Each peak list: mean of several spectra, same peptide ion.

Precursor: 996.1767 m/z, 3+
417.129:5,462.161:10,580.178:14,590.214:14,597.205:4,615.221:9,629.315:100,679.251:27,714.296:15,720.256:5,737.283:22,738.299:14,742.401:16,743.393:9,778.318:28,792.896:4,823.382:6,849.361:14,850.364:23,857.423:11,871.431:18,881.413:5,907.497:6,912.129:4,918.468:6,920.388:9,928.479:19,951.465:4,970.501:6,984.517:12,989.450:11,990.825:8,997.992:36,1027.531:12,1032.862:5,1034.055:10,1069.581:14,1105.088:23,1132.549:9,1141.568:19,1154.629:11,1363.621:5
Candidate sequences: {"YADN[+0.9840]DVVAAVILGTGTNAAYVEHANVIPK": "90%"}
Calculated monoisotopic mass: 2985.5084 Da
Bond coverage: 9 of 28
Order taken from the database: Y1-D5, G13-V21, E22-K29
Annotation: b7 = 778.32, b6 = 679.25, y22 2+ = 1105.09, y17 2+ = 871.43, y21 2+ = 1069.58, b5 = 580.18, b8 = 849.36, y19 2+ = 984.52, y23 2+ = 1154.63, y20 2+ = 1034.06, b9 = 920.39, b11 = 1132.55, y8 = 907.50, b27-NH3 2+ = 1363.62

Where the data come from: The sample was prepared from Zea mays. Peptide fragmentation: CID.